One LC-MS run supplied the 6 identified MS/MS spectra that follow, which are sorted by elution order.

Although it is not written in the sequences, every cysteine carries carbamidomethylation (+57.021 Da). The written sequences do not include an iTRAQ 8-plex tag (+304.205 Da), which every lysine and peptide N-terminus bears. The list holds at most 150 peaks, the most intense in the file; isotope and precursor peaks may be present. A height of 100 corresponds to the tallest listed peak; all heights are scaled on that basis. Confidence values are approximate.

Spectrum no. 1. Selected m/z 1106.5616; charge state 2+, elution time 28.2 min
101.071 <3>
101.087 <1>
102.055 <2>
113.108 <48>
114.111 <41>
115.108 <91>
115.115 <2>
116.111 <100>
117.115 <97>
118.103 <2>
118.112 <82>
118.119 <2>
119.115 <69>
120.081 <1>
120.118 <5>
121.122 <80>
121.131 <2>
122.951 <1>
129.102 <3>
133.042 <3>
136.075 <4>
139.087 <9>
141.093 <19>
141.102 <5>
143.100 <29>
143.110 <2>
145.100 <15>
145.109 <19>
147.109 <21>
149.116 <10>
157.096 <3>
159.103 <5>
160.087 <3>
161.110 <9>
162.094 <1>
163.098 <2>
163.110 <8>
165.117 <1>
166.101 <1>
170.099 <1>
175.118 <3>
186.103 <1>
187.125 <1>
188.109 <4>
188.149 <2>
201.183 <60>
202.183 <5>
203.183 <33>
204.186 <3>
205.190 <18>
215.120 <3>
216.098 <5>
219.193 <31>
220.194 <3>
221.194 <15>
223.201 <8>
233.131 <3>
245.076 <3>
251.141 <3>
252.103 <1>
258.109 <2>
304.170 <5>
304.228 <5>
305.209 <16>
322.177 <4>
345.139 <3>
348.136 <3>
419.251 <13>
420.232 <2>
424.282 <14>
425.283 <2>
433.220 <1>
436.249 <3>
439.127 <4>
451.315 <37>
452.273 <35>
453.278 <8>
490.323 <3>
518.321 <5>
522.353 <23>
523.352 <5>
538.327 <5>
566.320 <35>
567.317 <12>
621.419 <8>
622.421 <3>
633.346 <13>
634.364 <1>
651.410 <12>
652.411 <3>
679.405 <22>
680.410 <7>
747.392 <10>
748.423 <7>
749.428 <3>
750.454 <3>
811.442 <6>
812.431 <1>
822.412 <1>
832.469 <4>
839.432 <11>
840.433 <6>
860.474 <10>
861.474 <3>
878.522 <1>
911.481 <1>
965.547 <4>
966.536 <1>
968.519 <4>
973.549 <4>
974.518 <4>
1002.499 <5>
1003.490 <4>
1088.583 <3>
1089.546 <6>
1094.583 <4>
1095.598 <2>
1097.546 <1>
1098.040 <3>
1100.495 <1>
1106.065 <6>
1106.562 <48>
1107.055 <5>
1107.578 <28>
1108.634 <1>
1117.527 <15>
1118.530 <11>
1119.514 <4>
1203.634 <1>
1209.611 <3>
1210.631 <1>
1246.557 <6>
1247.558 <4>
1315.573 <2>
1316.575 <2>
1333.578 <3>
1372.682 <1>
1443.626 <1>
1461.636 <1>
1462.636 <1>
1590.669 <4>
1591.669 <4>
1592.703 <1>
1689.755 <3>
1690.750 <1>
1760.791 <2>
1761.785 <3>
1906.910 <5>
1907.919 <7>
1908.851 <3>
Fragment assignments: imm(Q) 101.07; imm(E) 102.06; tag reporter 113.11; tag reporter 114.11; tag reporter 115.11; tag reporter 115.12; tag reporter 116.11; tag reporter 117.12; tag reporter 118.10; tag reporter 118.11; tag reporter 118.12; tag reporter 119.12; tag reporter 120.12; tag reporter 121.12; imm(C(cam)) 133.04; imm(Y) 136.08; whole tag 305.21; int. ESQ 345.14; a1 424.28; a1 13C 425.28; int. CYD 439.13; y1 451.32; b1 452.27; b1 13C 453.28; y2 522.35; y2 13C 523.35; a2 538.33; b2 566.32; y3 621.42; y3 13C 622.42; a3 651.41; a3 13C 652.41; b3 679.41; b3 13C 680.41; y4 750.45; a4 811.44; b4-17 822.41; b4 839.43; b4 13C 840.43; y5 878.52; y6 965.55; b5 1002.50; y7 1094.58; parent-17^2 1097.55; parent-17^2 13C 1098.04; b6-17 1100.50; b6 1117.53; b6 13C 1118.53; y8 1209.61; b7 1246.56; b7 13C 1247.56; b8-18 1315.57; b8-17 1316.58; b8 1333.58; y9 1372.68; b9-18 1443.63; b9 1461.64; b9 13C 1462.64; b10 1590.67; b10 13C 1591.67; b11 1689.76; b11 13C 1690.75; b12 1760.79; b12 13C 1761.79
Likeliest peptide: FNLCYDESQEVAK via the M+1 peak
P(correct): 99%
Molecular formula: C83[13C]14H151N23[15N]2O31S | Order taken from the database: none

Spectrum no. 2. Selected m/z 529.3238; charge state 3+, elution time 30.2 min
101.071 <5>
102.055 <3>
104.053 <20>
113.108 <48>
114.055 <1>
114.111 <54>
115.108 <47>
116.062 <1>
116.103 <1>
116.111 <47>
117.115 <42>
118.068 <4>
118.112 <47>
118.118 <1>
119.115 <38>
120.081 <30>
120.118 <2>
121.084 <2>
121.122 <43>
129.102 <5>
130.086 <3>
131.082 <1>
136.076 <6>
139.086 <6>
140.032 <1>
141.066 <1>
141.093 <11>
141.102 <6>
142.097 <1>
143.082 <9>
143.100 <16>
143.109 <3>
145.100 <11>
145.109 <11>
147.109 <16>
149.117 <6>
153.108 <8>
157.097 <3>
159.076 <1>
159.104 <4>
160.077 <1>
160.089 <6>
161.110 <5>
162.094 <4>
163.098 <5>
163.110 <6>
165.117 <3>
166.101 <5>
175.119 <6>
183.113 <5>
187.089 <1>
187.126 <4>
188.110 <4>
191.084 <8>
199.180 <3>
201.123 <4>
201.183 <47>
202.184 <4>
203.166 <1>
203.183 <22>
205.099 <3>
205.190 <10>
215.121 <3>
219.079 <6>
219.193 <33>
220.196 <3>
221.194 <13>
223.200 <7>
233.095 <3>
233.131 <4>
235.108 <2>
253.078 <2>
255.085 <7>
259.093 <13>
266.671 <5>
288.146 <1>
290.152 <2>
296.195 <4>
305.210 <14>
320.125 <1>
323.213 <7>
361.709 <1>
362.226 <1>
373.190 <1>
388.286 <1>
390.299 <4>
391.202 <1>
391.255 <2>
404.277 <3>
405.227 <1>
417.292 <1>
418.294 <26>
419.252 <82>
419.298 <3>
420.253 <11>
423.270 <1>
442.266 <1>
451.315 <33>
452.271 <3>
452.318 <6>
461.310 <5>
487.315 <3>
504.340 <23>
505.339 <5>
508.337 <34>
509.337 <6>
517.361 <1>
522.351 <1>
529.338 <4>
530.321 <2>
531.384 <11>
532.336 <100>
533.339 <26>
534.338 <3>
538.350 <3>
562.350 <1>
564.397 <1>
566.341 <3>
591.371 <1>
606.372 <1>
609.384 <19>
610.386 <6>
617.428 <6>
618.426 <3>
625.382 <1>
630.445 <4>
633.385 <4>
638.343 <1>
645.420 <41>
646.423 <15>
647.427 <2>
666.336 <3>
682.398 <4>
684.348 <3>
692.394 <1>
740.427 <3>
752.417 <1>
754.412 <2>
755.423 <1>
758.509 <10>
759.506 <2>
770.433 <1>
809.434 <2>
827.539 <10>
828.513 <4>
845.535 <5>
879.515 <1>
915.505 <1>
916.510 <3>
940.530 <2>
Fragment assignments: imm(M) 104.05; tag reporter 113.11; tag reporter 114.11; tag reporter 115.11; tag reporter 116.10; tag reporter 116.11; tag reporter 117.12; tag reporter 118.11; tag reporter 118.12; tag reporter 119.12; tag reporter 120.12; tag reporter 121.12; int. TG-28 131.08; int. TG-18 141.07; int. TG 159.08; int. IS-18 183.11; int. SM-28 191.08; int. IS 201.12; int. MT-28 205.10; int. SM 219.08; int. MT 233.10; whole tag 305.21; int. SMT 320.13; y4-18^2 361.71; a1 391.26; y5-18^2 405.23; b1 419.25; b1 13C 420.25; y1 451.32; y1 13C 452.32; a2 504.34; a2 13C 505.34; y2 508.34; y2 13C 509.34; b2 532.34; b2 13C 533.34; b2 13C2 534.34; y3-18 591.37; y3 609.38; y3 13C 610.39; a3 617.43; a3 13C 618.43; b3 645.42; b3 13C 646.42; b3 13C2 647.43; y4 740.43; b4 758.51; b4 13C 759.51; b5-17 828.51; b5 845.54; y6 940.53
Likeliest peptide: NIIISMTGK via the M+1 peak
P(correct): 99%
Molecular formula: C56[13C]14H125N17[15N]2O19S | Order taken from the database: none

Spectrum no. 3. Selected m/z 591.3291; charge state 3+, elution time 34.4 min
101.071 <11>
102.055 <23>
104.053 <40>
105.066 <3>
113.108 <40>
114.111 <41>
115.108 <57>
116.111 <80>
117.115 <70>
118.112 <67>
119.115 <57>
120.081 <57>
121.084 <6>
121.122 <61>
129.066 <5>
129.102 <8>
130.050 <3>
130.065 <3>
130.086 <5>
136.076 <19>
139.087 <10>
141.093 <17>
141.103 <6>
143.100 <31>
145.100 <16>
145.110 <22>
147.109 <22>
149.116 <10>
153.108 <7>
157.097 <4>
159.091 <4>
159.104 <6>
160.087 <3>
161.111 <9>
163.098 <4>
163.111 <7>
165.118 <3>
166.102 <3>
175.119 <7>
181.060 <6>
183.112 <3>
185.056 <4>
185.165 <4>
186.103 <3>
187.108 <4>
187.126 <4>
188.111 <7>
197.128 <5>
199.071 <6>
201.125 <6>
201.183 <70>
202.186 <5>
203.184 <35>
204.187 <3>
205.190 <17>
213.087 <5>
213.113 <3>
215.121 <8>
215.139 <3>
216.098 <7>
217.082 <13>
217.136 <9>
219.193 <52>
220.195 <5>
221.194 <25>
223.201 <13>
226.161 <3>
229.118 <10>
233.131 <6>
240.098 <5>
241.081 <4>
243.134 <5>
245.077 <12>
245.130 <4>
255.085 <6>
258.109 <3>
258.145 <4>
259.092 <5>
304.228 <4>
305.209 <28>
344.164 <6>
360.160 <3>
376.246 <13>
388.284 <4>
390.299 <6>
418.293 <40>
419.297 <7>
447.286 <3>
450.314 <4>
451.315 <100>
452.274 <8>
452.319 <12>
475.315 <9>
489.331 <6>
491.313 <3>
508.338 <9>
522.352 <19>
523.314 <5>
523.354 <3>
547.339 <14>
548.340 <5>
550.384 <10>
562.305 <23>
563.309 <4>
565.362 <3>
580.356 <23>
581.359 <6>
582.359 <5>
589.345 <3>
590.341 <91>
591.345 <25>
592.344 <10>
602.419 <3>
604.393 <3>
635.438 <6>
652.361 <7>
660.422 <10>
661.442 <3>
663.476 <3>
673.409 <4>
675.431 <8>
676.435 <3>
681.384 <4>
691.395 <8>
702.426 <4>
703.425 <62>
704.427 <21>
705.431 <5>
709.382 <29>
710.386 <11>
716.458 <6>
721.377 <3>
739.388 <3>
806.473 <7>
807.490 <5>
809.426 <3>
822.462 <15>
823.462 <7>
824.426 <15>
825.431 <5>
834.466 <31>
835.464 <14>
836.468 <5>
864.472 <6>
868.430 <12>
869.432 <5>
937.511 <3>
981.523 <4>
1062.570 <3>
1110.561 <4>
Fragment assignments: imm(E) 102.06; imm(M) 104.05; tag reporter 113.11; tag reporter 114.11; tag reporter 115.11; tag reporter 116.11; tag reporter 117.12; tag reporter 118.11; tag reporter 119.12; tag reporter 121.12; y1^2 226.16; whole tag 305.21; a1 390.30; b1 418.29; b1 13C 419.30; y1 451.32; y1 13C 452.32; b2 475.32; y2 580.36; y2 13C 581.36; a4 675.43; a4 13C 676.44; y3-18 691.40; b4 703.43; b4 13C 704.43; b4 13C2 705.43; a5 806.47; y4 824.43; y4 13C 825.43; b5 834.47; b5 13C 835.46; b5 13C2 836.47; y5 937.51; b7 1062.57
Likeliest peptide: LGDLMIDEEK via the M+1 peak
P(correct): 99%
Molecular formula: C63[13C]14H131N17[15N]2O25S | Order taken from the database: D3-L4

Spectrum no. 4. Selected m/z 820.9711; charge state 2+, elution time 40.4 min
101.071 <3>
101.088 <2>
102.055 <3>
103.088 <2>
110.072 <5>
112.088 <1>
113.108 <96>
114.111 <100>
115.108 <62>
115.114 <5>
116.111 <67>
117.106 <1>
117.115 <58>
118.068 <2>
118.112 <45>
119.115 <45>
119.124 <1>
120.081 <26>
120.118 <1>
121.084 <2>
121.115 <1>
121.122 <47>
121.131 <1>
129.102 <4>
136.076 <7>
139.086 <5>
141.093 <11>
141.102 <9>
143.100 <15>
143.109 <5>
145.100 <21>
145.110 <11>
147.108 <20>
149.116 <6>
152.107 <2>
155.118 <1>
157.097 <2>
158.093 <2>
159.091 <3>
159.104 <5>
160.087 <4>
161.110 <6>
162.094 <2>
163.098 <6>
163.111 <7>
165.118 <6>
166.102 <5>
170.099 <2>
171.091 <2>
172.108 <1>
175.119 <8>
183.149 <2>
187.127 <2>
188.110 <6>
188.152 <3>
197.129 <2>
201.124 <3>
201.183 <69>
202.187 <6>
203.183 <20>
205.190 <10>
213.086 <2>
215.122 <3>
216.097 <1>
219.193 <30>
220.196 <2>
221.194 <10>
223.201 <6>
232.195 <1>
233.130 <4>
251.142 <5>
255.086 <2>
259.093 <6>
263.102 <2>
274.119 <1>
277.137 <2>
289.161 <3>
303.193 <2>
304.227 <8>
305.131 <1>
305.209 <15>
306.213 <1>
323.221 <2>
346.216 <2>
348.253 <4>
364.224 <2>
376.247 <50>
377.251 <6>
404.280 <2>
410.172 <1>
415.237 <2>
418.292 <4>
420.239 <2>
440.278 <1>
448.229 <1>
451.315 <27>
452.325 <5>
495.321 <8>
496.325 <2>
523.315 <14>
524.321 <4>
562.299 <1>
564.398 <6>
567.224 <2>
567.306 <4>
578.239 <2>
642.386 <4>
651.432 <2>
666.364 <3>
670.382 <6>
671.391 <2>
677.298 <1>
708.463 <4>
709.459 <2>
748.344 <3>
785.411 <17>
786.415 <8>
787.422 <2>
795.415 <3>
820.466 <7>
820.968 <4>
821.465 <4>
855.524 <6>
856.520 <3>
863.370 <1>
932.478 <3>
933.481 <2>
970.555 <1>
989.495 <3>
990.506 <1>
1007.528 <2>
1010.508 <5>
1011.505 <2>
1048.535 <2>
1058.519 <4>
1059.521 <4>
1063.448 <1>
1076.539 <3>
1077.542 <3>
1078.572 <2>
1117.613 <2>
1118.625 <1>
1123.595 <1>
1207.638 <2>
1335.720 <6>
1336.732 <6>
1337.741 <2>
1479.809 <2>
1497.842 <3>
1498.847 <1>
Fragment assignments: tag reporter 113.11; tag reporter 114.11; tag reporter 115.11; tag reporter 115.11; tag reporter 116.11; tag reporter 117.11; tag reporter 117.12; tag reporter 118.11; tag reporter 119.12; tag reporter 120.12; tag reporter 121.12; tag reporter 121.12; whole tag 305.21; whole tag 13C 306.21; y4-17^2 346.22; a1 348.25; b1 376.25; b1 13C 377.25; int. FFD 410.17; y1 451.32; a2 495.32; a2 13C 496.33; b2 523.32; b2 13C 524.32; y2 564.40; a3 642.39; y3 651.43; b3 670.38; b3 13C 671.39; b4 785.41; b4 13C 786.42; b4 13C2 787.42; parent^2 820.47; parent^2 13C 820.97; parent^2 13C2 821.47; y5 855.52; y5 13C 856.52; b5 932.48; b5 13C 933.48; y6 970.56; b6 989.50; b6 13C 990.51; a7 1048.54; b7-18 1058.52; b7-18 13C 1059.52; b7 1076.54; b7 13C 1077.54; y7 1117.61; y7 13C 1118.63
Likeliest peptide: AFFDFGSLK via the M+1 peak
P(correct): 99%
Molecular formula: C65[13C]14H118N16[15N]2O19 | Order taken from the database: none

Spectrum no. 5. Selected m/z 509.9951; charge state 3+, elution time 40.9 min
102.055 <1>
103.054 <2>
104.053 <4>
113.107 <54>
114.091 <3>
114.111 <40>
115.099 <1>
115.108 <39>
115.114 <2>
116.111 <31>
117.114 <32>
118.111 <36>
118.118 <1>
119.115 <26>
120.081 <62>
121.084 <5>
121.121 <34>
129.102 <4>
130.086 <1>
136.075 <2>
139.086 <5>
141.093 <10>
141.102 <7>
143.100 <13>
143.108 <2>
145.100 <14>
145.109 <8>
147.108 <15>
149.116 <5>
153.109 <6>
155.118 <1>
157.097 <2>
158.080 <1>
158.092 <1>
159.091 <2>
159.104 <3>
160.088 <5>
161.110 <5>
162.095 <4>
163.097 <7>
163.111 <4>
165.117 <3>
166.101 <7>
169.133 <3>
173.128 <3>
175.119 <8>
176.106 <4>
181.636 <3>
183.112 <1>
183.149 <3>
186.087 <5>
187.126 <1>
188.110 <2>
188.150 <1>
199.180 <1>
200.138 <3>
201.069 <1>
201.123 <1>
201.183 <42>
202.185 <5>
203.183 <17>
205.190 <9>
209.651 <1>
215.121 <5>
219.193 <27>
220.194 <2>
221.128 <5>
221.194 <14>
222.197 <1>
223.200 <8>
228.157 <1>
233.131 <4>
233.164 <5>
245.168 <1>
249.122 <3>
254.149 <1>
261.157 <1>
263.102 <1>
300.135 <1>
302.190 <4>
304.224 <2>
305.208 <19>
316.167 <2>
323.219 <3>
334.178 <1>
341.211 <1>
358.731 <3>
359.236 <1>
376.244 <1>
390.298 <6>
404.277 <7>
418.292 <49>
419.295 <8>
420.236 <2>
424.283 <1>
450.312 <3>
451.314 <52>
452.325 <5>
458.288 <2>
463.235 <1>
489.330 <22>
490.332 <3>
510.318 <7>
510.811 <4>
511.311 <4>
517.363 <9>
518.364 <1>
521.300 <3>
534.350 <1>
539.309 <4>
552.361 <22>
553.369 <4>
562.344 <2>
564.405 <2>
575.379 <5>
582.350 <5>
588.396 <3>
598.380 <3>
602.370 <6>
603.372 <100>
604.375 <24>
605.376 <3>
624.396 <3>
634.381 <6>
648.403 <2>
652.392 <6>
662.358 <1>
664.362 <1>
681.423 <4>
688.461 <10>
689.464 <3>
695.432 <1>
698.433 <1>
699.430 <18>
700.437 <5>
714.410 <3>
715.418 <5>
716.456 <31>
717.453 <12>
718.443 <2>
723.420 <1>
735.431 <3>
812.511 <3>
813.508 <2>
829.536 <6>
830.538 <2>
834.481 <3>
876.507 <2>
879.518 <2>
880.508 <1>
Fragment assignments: tag reporter 113.11; tag reporter 114.11; tag reporter 115.11; tag reporter 115.11; tag reporter 116.11; tag reporter 117.11; tag reporter 118.11; tag reporter 118.12; tag reporter 119.12; tag reporter 121.12; whole tag 305.21; y3-18^2 341.21; b1 376.24; y1 451.31; b2 489.33; b2 13C 490.33; y2-18 534.35; y2 552.36; y2 13C 553.37; a3 575.38; b3 603.37; b3 13C 604.38; b3 13C2 605.38; y3-18 681.42; a4 688.46; a4 13C 689.46; y3 699.43; y3 13C 700.44; b4 716.46; b4 13C 717.45; y4 812.51; y4 13C 813.51; b5 829.54; b5 13C 830.54
Likeliest peptide: ALNLIFTK
P(correct): 90%
Next best: LANLIFTK (5%)
The order of two neighbouring residues is in doubt.
Molecular formula: C58[13C]14H122N16[15N]2O17 | Cleavage: one end was not made by the enzyme | Order taken from the database: none

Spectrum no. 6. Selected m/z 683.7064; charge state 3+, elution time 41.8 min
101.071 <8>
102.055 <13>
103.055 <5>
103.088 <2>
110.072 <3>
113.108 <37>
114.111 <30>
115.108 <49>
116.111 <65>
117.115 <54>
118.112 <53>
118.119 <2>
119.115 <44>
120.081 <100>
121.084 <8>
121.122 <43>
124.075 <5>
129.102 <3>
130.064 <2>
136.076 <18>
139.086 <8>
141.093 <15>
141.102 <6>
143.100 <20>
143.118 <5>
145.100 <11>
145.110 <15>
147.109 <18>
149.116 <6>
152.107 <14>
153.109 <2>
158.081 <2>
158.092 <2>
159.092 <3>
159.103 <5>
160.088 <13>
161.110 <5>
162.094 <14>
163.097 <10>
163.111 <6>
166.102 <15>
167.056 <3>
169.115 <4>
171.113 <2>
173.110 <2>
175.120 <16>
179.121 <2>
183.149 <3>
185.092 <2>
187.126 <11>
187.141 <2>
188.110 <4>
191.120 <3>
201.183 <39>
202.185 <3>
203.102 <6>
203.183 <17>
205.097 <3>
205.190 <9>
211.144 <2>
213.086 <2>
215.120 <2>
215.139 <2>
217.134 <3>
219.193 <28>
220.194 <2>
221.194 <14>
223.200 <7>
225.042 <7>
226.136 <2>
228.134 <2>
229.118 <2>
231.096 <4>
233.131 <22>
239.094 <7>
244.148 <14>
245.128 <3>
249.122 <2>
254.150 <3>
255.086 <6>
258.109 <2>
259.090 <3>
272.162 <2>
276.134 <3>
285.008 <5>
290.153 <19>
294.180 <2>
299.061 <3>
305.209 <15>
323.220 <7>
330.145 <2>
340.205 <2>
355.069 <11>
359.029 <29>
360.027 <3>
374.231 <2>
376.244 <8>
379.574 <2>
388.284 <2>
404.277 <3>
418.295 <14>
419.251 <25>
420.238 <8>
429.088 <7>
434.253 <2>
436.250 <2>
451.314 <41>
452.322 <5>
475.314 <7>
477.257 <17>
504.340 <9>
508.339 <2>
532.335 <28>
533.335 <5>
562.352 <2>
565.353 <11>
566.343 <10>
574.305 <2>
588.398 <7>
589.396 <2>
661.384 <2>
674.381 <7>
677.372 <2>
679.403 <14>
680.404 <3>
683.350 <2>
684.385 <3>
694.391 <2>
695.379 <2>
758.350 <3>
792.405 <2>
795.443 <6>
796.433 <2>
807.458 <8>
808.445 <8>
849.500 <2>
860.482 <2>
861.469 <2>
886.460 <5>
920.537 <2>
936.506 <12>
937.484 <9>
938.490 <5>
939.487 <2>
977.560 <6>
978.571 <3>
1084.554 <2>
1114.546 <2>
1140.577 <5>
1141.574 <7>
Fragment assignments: imm(E) 102.06; tag reporter 113.11; tag reporter 114.11; tag reporter 115.11; tag reporter 116.11; tag reporter 117.12; tag reporter 118.11; tag reporter 118.12; tag reporter 119.12; tag reporter 121.12; whole tag 305.21; b1 419.25; y1 451.31; a2 504.34; b2 532.34; b2 13C 533.34; y2 565.35; y3-17 677.37; b3 679.40; b3 13C 680.40; y3 694.39; y4 795.44; b4 808.45; b5 937.48; b5 13C 938.49; b5 13C2 939.49; b6 1084.55; b7 1141.57
Likeliest peptide: NIFQ(+0.98)EFGLTENK
P(correct): 85%
Next best: NIFQEFGLTENK via the M+1 peak (5%)
Deamidation and a 13C precursor both add about 1 Da.
Molecular formula: C79[13C]14H145N21[15N]2O28 | Order taken from the database: none

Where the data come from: The sample comes from Microcystis aeruginosa. The study asks how phosphorus limitation changes the proteome of the bloom-forming cyanobacterium Microcystis aeruginosa FACHB-905 and its microcystin production. Cultures were grown for 7 days at 5.4, 0.054 or 0 mg/L phosphorus, and biological replicates were combined in one 8-plex iTRAQ experiment. The runs are the 15 SCX fractions of that single labelled mixture. Recorded for this sample: strain: FACHB-905; material: cells; medium: BG-11 with varied phosphorus; time: 7 days; mixed conditions: phosphorus 5.4 mg/L (2 replicates), 0.054 mg/L (3 replicates), 0 mg/L (3 replicates); fraction: SCX fraction 6. Proteolytic enzyme: trypsin. Instrument: Q Exactive HF (fragmentation by HCD).